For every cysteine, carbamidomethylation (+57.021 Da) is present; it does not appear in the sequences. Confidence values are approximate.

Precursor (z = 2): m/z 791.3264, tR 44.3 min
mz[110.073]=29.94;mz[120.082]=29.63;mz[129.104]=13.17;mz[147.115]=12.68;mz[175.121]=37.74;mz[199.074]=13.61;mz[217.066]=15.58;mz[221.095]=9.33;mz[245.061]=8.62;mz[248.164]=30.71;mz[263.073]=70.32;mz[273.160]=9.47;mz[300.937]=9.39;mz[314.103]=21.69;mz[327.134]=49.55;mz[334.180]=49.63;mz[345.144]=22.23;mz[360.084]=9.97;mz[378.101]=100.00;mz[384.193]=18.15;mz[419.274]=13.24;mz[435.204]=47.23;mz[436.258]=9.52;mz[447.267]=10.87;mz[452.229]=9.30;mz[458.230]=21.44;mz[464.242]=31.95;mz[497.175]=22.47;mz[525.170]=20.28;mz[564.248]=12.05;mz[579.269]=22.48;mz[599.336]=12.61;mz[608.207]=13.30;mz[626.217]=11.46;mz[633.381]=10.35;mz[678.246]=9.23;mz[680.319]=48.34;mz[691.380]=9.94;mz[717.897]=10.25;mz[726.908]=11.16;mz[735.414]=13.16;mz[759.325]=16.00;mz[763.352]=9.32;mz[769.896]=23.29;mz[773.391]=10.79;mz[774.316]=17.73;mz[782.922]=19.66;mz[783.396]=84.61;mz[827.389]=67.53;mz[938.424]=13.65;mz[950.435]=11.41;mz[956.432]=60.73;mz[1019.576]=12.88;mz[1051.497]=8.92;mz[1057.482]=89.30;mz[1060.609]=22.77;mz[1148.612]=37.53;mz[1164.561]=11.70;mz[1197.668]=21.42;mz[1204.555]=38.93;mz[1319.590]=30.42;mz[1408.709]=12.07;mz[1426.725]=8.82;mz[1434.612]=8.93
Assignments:
y1 +K: 147.115
y2 +T: 248.164
y4 +SE: 464.242
y5 +D: 579.269
y6 +T: 680.319
y7 +F: 827.389
y8 +E: 956.432
y9 +T: 1057.482
y10 +F: 1204.555
y11 +D: 1319.590
y12 +D: 1434.612
b2 +M[+15.9949]D: 263.073
b3 +D: 378.101
b4 +F: 525.170
b5 +T: 626.217
y1-H2O: 129.104
y8-H2O: 938.424
b2-CH4SO: 199.074
b2-H2O: 245.061
b3-CH4SO: 314.103
b5-H2O: 608.207
a4: 497.175
precursor-CH4SO^2: 759.325
immonium F: 120.082
Peptide: M[+15.9949]DDFTEFTDSETK
Estimated probability: 99%
Precursor mass error: +12.3 ppm; Intensity explained: 51%; Backbone bonds with an ion: 11 of 12; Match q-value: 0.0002; Source protein: Uncharacterized protein (RAK27_05670, A0AAW9K785); Location: 1-13; Taxon: Carnobacterium maltaromaticum; Precursor neutral mass: 1580.638 Da; Residues the ladder does not order: S10-E11
Further peaks fit a co-eluting peptide: RYDEVTGETILMR/2 at m/z 791.91, with y1 175.121, b3 435.204, b4 564.248, y5 633.381, b8 950.435, y9 1019.576, y10 1148.612, b10 1164.561

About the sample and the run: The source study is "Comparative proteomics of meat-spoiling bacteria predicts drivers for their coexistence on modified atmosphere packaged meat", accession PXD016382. Recorded for this sample: material: bacterial cells; medium: meat simulation medium; time: exponential growth phase. Digestion: trypsin. Setup: Q Exactive HF-X, HCD.